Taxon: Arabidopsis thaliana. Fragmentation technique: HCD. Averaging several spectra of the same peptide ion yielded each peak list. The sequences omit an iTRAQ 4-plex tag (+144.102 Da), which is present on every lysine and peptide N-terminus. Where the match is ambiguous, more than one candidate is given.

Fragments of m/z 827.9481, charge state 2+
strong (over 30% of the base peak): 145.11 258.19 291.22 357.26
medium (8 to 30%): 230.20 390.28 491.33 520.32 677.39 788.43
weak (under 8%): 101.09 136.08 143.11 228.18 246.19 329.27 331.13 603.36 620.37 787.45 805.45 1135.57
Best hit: LVYTNDQGETVK (99%)
Mods: only the fixed ones | Elemental formula: C67[13C]6H119N17[15N]2O24 | Calculated monoisotopic mass: 1653.8817 Da | Share of listed intensity explained: 96% | Bonds covered: 9 of 11 | Protein's organism: Arabidopsis thaliana | Order not fixed by the main ion series: T4-D6
Fragment ions:
- imm Y, 136.08
- whole tag, 145.11
- a1, 230.20
- b1, 258.19
- y1, 291.22
- a2, 329.27
- int. TND, 331.13
- b2, 357.26
- y2, 390.28
- y3, 491.33
- b3, 520.32
- b4-H2O, 603.36
- y4, 620.37
- y5, 677.39
- y6-H2O, 787.45
- y6-NH3, 788.43
- y6, 805.45
- y9, 1135.57